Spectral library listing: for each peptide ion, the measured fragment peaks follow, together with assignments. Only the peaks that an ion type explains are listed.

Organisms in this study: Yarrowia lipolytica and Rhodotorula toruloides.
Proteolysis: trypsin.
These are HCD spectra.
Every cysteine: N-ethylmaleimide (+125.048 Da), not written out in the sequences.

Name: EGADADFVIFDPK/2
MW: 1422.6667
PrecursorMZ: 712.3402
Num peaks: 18
120.080 532 imm F
129.101 124 y1-H2O+
130.086 113 y1-NH3+
147.113 153 y1+
187.071 158 b2+
244.165 999 y2+
355.124 443 b4-H2O+
373.131 113 b4+
426.158 168 b5-H2O+
506.262 229 y4+
541.190 377 b6-H2O+
619.344 487 y5+
718.411 226 y6+
787.323 162 b8-H2O+
865.477 517 y7+
980.510 641 y8+
1051.554 359 y9+
1166.573 350 y10+
Match confidence: 99%

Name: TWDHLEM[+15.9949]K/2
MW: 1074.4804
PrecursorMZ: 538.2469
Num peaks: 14
110.070 297 imm H
129.101 789 y1-H2O+
130.086 216 y1-NH3+
147.112 591 y1+
230.148 186 y2-CH4SO+
260.139 999 a2+
288.132 309 b2+
294.147 280 y2+
487.723 396 y7++
506.248 675 prec-CH4SO++
673.332 418 y5+
724.362 524 y6-CH4SO+
782.361 310 b6+
788.374 933 y6+
Match confidence: 95%

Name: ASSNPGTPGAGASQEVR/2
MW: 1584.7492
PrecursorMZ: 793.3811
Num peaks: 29
131.082 20 a2+
159.076 27 b2+
175.118 33 y1+
228.099 16 b3-H2O+
238.117 17 int. PGT-H2O
256.129 40 int. PGT
274.186 38 y2+
342.142 32 b4-H2O+
360.151 47 b4+
457.198 23 b5+
486.247 69 y10++
497.199 35 b6-NH3+
527.768 23 y11-H2O++
597.260 64 b7-H2O+
598.245 93 b7-NH3+
604.804 100 y13-H2O++
613.809 308 y13++
615.273 99 b7+
670.828 24 y14++
746.378 66 y7+
784.378 85 prec-H2O++
784.862 42 prec-NH3++
817.413 33 y8+
874.441 47 y9+
971.490 999 y10+
1072.549 65 y11+
1129.561 82 y12+
1208.595 25 y13-H2O+
1226.613 251 y13+
Match confidence: 99%

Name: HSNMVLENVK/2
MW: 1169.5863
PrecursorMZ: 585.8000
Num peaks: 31
110.071 999 imm H
129.102 166 y1-H2O+
130.086 188 y1-NH3+
147.113 335 y1+
197.103 70 a2+
225.098 504 b2+
244.093 57 int. EN
246.181 111 y2+
339.141 75 b3+
343.199 55 y3-NH3+
360.224 193 y3+
442.185 59 a4+
470.181 140 b4+
489.268 115 y4+
541.259 55 a5+
569.251 272 b5+
576.796 964 prec-H2O++
602.350 206 y5+
664.323 52 b6-H2O+
682.336 202 b6+
701.418 99 y6+
793.362 56 b7-H2O+
811.379 216 b7+
832.461 137 y7+
907.407 91 b8-H2O+
908.389 55 b8-NH3+
925.419 349 b8+
946.502 433 y8+
1006.484 58 b9-H2O+
1024.487 155 b9+
1033.533 776 y9+
Match confidence: 99%